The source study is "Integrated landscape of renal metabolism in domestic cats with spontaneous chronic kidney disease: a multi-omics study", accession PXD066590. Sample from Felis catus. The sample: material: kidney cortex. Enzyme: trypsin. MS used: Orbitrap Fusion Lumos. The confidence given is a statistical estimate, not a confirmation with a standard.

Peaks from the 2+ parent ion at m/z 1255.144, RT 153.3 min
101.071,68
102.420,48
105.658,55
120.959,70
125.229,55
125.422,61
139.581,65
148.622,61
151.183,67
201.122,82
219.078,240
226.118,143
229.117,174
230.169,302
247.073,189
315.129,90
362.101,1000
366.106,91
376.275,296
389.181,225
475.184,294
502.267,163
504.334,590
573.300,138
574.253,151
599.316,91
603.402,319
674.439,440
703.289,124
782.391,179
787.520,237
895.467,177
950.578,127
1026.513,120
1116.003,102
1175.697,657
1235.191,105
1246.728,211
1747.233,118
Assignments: {"y1 +K[TMT6plex]": 376.275, "y2 +Q": 504.334, "y3 +V": 603.402, "y4 +A": 674.439, "y5 +L": 787.520, "y6 +Y": 950.578, "y8 +PQ": 1175.697, "y9 +A": 1246.728, "b2 +DM": 247.073, "b3 +D": 362.101, "b4 +L": 475.184, "b5 +V": 574.253, "b6 +E": 703.289, "a2": 219.078, "internal DL-CO": 201.122, "internal PQ": 226.118, "internal DL": 229.117, "internal NEA": 315.129, "internal PQY": 389.181, "internal PQYL": 502.267, "internal PQYLA": 573.300, "immonium Q": 101.071, "cleaved tag": 230.169}
Candidate sequences:
1) DMDLVEVNEAFAPQYLAVQK[TMT6plex] 0.99
Molecular formula: C110[13C]4H178N25[15N]O35S
Theoretical neutral mass: 2508.2773 Da
Explained intensity: 81%
Bond coverage: 13 of 19
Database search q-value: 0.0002
Protein: Acetyl-CoA acyltransferase 2 (ACAA2, A0ABI7Y556)
Protein positions: 313-332
Organism: Felis catus
Observed mass: 2508.273 Da